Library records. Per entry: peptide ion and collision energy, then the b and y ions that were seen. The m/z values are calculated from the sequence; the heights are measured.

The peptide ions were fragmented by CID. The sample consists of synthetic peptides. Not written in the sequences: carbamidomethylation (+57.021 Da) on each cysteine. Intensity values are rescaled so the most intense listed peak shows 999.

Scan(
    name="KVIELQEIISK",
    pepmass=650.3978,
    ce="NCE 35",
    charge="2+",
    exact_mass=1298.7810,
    peakList=[(228.171,24,"b2"),(234.145,75,"y2"),(292.194,2,"b5++"),(295.181,4,"y5++"),(341.255,40,"b3"),(347.229,75,"y3"),(356.224,11,"b6++"),(359.211,5,"y6++"),(415.753,4,"y7++"),(460.313,76,"y4"),(470.297,999,"b4"),(477.287,8,"b8++"),(480.274,7,"y8++"),(533.829,6,"b9++"),(536.816,36,"y9++"),(577.345,18,"b10++"),(583.381,220,"b5"),(586.350,30,"y10++"),(589.356,57,"y5"),(711.440,26,"b6"),(717.414,131,"y6"),(830.498,320,"y7"),(840.483,65,"b7"),(953.567,110,"b8"),(959.541,152,"y8"),(1066.651,143,"b9"),(1072.625,346,"y9"),(1153.683,83,"b10"),(1171.693,212,"y10")]
)

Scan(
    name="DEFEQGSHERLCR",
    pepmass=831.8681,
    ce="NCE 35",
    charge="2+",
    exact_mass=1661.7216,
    peakList=[(245.077,11,"b2"),(335.150,10,"y2"),(392.145,12,"b3"),(435.722,4,"y6++"),(448.234,54,"y3"),(479.238,8,"y7++"),(507.749,22,"y8++"),(521.188,13,"b4"),(530.204,4,"b9++"),(571.778,183,"y9++"),(604.335,84,"y4"),(608.255,16,"b10++"),(636.299,8,"y10++"),(649.246,6,"b5"),(664.797,16,"b11++"),(706.268,7,"b6"),(709.833,335,"y11++"),(733.377,17,"y5"),(744.812,52,"b12++"),(774.355,999,"y12++"),(793.300,46,"b7"),(870.436,7,"y6"),(930.359,12,"b8"),(957.468,2,"y7"),(1014.490,7,"y8"),(1059.401,99,"b9"),(1142.548,2,"y9"),(1215.503,11,"b10"),(1271.591,2,"y10"),(1328.587,13,"b11"),(1488.617,19,"b12")]
)

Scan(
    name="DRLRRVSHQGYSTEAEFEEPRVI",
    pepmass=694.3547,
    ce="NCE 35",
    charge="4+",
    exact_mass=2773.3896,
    peakList=[(231.170,6,"y2"),(233.145,49,"b5+++"),(242.666,18,"y4++"),(266.168,4,"b6+++"),(271.164,3,"b4++"),(272.135,18,"b2"),(295.179,7,"b7+++"),(307.187,4,"y5++"),(340.865,7,"b8+++"),(349.214,7,"b5++"),(371.708,15,"y6++"),(383.551,7,"b9+++"),(385.219,43,"b3"),(387.271,17,"y3"),(398.749,7,"b6++"),(402.559,5,"b10+++"),(442.265,8,"b7++"),(445.243,105,"y7++"),(456.913,11,"b11+++"),(484.324,559,"y4"),(509.764,16,"y8++"),(510.794,27,"b8++"),(541.320,13,"b4"),(545.282,36,"y9++"),(562.620,104,"b14+++"),(574.823,29,"b9++"),(586.299,241,"b15+++"),(603.334,33,"b10++"),(609.804,22,"y10++"),(613.367,297,"y5"),(631.299,56,"y16+++"),(660.310,47,"y17+++"),(660.328,47,"y11++"),(678.336,224,"b17+++"),(697.422,1,"b5"),(721.351,574,"b18+++"),(728.382,25,"b12++"),(742.409,365,"y6"),(745.366,18,"y19+++"),(764.365,999,"b19+++"),(785.375,75,"y13++"),(796.490,45,"b6"),(796.716,45,"b20+++"),(797.400,37,"y20+++"),(813.886,24,"y14++"),(843.427,140,"b14++"),(877.915,33,"y15++"),(878.945,147,"b15++"),(887.128,15,"y22+++"),(889.478,235,"y7"),(943.467,396,"b16++"),(946.445,10,"y16++"),(1017.001,80,"b17++"),(1018.520,91,"y8"),(1020.581,17,"b8"),(1039.495,6,"y18++"),(1081.522,19,"b18++"),(1089.557,29,"y9"),(1117.545,2,"y19++"),(1146.044,18,"b19++"),(1194.570,3,"b20++"),(1195.596,1,"y20++"),(1205.661,1,"b10"),(1218.600,3,"y10"),(1252.138,1,"y21++"),(1272.621,2,"b21++"),(1319.648,1,"y11")]
)

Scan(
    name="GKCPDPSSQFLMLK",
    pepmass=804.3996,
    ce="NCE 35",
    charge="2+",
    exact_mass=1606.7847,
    peakList=[(260.197,18,"y2"),(346.154,261,"b3"),(391.237,58,"y3"),(415.179,5,"b8++"),(443.207,5,"b4"),(477.260,1,"y8++"),(504.321,34,"y4"),(525.786,22,"y9++"),(552.743,9,"b10++"),(558.234,383,"b5"),(583.300,18,"y10++"),(609.285,13,"b11++"),(631.826,22,"y11++"),(651.390,35,"y5"),(655.287,27,"b6"),(674.805,46,"b12++"),(711.841,958,"y12++"),(731.347,86,"b13++"),(742.319,18,"b7"),(775.889,34,"y13++"),(779.448,35,"y6"),(829.351,10,"b8"),(866.480,44,"y7"),(953.512,20,"y8"),(957.409,25,"b9"),(1050.565,987,"y9"),(1104.478,39,"b10"),(1165.592,60,"y10"),(1217.562,71,"b11"),(1262.645,999,"y11"),(1348.602,72,"b12"),(1422.676,104,"y12"),(1461.687,71,"b13")]
)

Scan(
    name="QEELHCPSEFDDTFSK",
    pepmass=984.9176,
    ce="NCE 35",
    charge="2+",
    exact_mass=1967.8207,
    peakList=[(381.213,51,"y3"),(387.151,42,"b3"),(482.261,366,"y4"),(491.208,8,"b8++"),(500.235,12,"b4"),(538.233,43,"y9++"),(555.730,111,"b9++"),(597.288,269,"y5"),(637.294,143,"b5"),(666.774,43,"y11++"),(712.315,72,"y6"),(735.304,278,"y12++"),(744.291,14,"b12++"),(791.846,277,"y13++"),(794.815,15,"b13++"),(797.325,192,"b6"),(856.367,103,"y14++"),(859.383,227,"y7"),(868.349,21,"b14++"),(894.377,19,"b7"),(911.865,79,"b15++"),(988.426,15,"y8"),(1075.458,40,"y9"),(1110.452,22,"b9"),(1172.511,999,"y10"),(1257.521,20,"b10"),(1332.541,649,"y11"),(1372.547,65,"b11"),(1469.600,169,"y12"),(1487.574,61,"b12"),(1582.684,46,"y13"),(1588.622,17,"b13"),(1711.727,7,"y14"),(1735.690,12,"b14"),(1822.722,2,"b15"),(1840.769,4,"y15")]
)

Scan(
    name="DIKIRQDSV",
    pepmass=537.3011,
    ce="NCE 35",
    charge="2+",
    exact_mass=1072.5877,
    peakList=[(205.118,18,"y2"),(229.118,21,"b2"),(313.703,2,"b5++"),(320.145,3,"y3"),(357.213,14,"b3"),(377.732,68,"b6++"),(423.246,546,"y7++"),(435.246,224,"b7++"),(448.204,15,"y4"),(470.297,95,"b4"),(478.762,68,"b8++"),(479.788,999,"y8++"),(604.305,153,"y5"),(626.398,23,"b5"),(717.389,261,"y6"),(754.457,19,"b6"),(845.484,107,"y7"),(869.484,27,"b7"),(956.516,4,"b8"),(958.568,1,"y8")]
)

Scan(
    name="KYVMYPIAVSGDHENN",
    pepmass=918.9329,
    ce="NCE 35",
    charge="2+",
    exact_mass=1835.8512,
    peakList=[(292.166,11,"b2"),(376.146,2,"y3"),(391.234,32,"b3"),(436.181,3,"y8++"),(483.760,17,"b8++"),(513.205,47,"y4"),(522.274,47,"b4"),(528.241,29,"y10++"),(533.294,17,"b9++"),(605.320,20,"b11++"),(628.232,24,"y5"),(658.299,18,"y12++"),(685.254,389,"y6"),(685.338,389,"b5"),(723.820,36,"y13++"),(731.363,26,"b13++"),(772.286,186,"y7"),(773.354,53,"y14++"),(782.391,129,"b6"),(795.885,664,"b14++"),(852.906,999,"b15++"),(871.354,77,"y8"),(895.475,175,"b7"),(942.391,86,"y9"),(966.512,84,"b8"),(1055.475,14,"y10"),(1065.580,180,"b9"),(1152.528,544,"y11"),(1152.612,544,"b10"),(1209.634,10,"b11"),(1315.591,127,"y12"),(1324.661,43,"b12"),(1446.632,62,"y13"),(1461.719,25,"b13"),(1545.700,38,"y14"),(1590.762,27,"b14"),(1704.805,1,"b15"),(1708.764,21,"y15")]
)

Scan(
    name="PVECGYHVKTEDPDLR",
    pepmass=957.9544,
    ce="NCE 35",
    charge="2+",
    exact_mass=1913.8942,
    peakList=[(288.203,228,"y2"),(326.171,10,"b3"),(403.230,3,"y3"),(486.202,13,"b4"),(487.251,3,"y8++"),(500.283,450,"y4"),(543.223,5,"b5"),(586.282,1,"b10++"),(605.315,14,"y10++"),(615.310,38,"y5"),(686.846,13,"y11++"),(706.286,23,"b6"),(708.317,7,"b12++"),(715.357,24,"y12++"),(744.352,29,"y6"),(795.372,129,"y13++"),(814.357,9,"b14++"),(843.345,140,"b7"),(845.400,100,"y7"),(859.894,67,"y14++"),(870.898,5,"b15++"),(909.428,20,"y15++"),(942.414,205,"b8"),(973.495,149,"y8"),(1070.509,76,"b9"),(1072.563,67,"y9"),(1171.556,6,"b10"),(1209.622,92,"y10"),(1300.599,102,"b11"),(1372.686,20,"y11"),(1415.626,999,"b12"),(1429.707,25,"y12"),(1512.679,8,"b13"),(1589.738,8,"y13"),(1627.706,350,"b14"),(1718.780,7,"y14"),(1740.790,10,"b15"),(1817.849,1,"y15")]
)

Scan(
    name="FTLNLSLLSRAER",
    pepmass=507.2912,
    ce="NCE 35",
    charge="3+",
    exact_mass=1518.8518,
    peakList=[(175.119,8,"y1"),(249.123,123,"b2"),(266.154,3,"y4++"),(304.162,1,"y2"),(309.670,10,"y5++"),(362.207,4,"b3"),(366.212,12,"y6++"),(375.199,6,"y3"),(422.754,19,"y7++"),(466.270,117,"y8++"),(476.250,16,"b4"),(522.812,83,"y9++"),(531.300,1,"y4"),(573.338,6,"b10++"),(579.833,293,"y10++"),(589.334,11,"b5"),(608.856,4,"b11++"),(618.332,4,"y5"),(636.375,999,"y11++"),(673.377,3,"b12++"),(686.899,187,"y12++"),(902.535,1,"b8")]
)

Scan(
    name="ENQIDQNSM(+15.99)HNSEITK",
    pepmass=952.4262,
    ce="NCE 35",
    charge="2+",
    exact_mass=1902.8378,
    peakList=[(361.245,450,"y3"),(372.151,348,"b3"),(485.235,200,"b4"),(490.287,170,"y4"),(577.319,734,"y5"),(588.769,36,"y10++"),(600.262,390,"b5"),(607.249,7,"b10++"),(652.799,492,"y11++"),(664.270,11,"b11++"),(691.362,999,"y6"),(707.786,29,"b12++"),(710.312,508,"y12++"),(728.321,172,"b6"),(772.308,159,"b13++"),(828.421,984,"y7"),(842.364,86,"b7"),(879.373,414,"b15++"),(929.396,157,"b8"),(975.456,241,"y8"),(1062.488,515,"y9"),(1076.431,65,"b9"),(1176.531,468,"y10"),(1213.490,255,"b10"),(1304.590,598,"y11"),(1327.533,215,"b11"),(1414.565,87,"b12"),(1419.617,655,"y12"),(1532.701,86,"y13"),(1543.608,108,"b13"),(1656.692,131,"b14"),(1660.760,12,"y14")]
)